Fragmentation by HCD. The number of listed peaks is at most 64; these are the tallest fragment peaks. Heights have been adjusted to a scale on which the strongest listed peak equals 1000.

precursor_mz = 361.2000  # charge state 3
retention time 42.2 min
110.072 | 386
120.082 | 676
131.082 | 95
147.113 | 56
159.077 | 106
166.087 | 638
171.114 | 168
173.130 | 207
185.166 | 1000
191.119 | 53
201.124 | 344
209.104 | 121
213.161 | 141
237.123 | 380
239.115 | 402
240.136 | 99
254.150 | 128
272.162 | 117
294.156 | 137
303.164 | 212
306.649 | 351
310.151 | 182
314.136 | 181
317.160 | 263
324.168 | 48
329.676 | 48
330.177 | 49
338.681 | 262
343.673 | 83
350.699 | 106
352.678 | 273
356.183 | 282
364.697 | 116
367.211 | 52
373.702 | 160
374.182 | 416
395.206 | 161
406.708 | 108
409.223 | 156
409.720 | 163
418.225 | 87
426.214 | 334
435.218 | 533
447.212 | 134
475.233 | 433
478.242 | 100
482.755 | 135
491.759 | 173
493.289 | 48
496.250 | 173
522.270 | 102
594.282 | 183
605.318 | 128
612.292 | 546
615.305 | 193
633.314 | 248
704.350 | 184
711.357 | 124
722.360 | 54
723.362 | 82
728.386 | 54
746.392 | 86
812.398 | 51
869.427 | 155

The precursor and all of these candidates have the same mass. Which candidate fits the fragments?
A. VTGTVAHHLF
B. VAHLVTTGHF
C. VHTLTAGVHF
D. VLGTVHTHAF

(D)

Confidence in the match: confident
Peak assignments:
immonium H: 110.072
immonium F: 120.082
internal-GT-28: 131.082
internal-GT: 159.077
y(1): 166.087
internal-LG: 171.114
internal-TV-28: 173.130
a(2): 185.166
internal-TV: 201.124
internal-HA: 209.104
b(2): 213.161
y(2): 237.123
internal-HT: 239.115
internal-LGT-18: 254.150
internal-LGT: 272.162
y(5)^2: 306.649
internal-THA: 310.151
y(6)^2: 356.183
y(3): 374.182
internal-GTVH: 395.206
y(7)^2: 406.708
y(8)-18^2: 426.214
y(8)^2: 435.218
internal-HTHA: 447.212
y(4): 475.233
y(9)-18^2: 482.755
y(9)^2: 491.759
y(5)-18: 594.282
y(5): 612.292
y(6): 711.357
y(7): 812.398
y(8): 869.427